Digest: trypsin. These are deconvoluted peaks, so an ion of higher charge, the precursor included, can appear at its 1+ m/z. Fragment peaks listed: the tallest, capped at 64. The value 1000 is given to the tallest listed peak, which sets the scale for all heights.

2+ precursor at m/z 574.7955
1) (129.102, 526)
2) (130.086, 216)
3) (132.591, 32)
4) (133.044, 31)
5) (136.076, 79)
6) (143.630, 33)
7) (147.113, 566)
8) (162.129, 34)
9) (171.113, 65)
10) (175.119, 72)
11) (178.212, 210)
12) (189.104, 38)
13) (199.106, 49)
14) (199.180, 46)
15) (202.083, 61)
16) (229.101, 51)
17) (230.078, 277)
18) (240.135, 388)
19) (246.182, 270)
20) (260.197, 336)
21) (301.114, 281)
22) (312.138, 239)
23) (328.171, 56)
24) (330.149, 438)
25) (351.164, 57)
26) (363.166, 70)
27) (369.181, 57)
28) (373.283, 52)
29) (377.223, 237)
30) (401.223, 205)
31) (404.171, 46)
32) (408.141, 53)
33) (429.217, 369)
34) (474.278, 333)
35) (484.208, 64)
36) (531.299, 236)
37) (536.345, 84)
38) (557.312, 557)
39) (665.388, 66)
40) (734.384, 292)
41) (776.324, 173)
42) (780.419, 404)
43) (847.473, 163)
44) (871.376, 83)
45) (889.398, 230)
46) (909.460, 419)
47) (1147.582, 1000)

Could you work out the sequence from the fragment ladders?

The precursor appears at m/z 574.7955 with charge 2+; its neutral mass is 1147.576 Da.

y-ion ladder, read starting at the C-terminus, from H2O plus a proton (19.018):
y1 147.113: +128.095 = K
y2 260.197: +113.084 = L/I
y3 373.283: +113.086 = L/I
y4 536.345: +163.062 = Y
y5 665.388: +129.043 = E
y6 780.419: +115.031 = D
y7 909.460: +129.041 = E
The last y ion falls 239.12 short of MH+, which corresponds to unidentified residues

b series from the N-terminal end, starting value H+ (1.007):
b ion 240.135: +239.128 = unidentified residues
b ion 369.181: +129.046 = E
b ion 484.208: +115.027 = D
b ion 776.324: +292.116 = a gap consistent with E + Y
b ion 889.398: +113.074 = L/I
Beyond the last b ion, up to the whole peptide (MH+, less water): 241.18 = a gap consistent with K + L/I

Sequence with mass gaps: (239.128 Da)EDEYLLK. Leu and Ile weigh the same, so both are written L.

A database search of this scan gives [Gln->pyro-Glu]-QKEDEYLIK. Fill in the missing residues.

[Gln->pyro-Glu]-QK weighs 239.127, for the gap of 239.128.
Whole peptide: calculated 1147.576 Da, measured 1147.576.

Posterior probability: 99%
Assignments: y1 at 147.11; y1-H2O at 129.10; y7 at 909.46; y6 at 780.42; b2 at 240.14; y2 at 260.20; b7 at 889.40; y1-NH3 at 130.09; b6 at 776.32; y4 at 536.35; b7-H2O at 871.38; immonium Y at 136.08; y5 at 665.39; b4 at 484.21; b3-H2O at 351.16; b3 at 369.18; int. DEY at 408.14; y3 at 373.28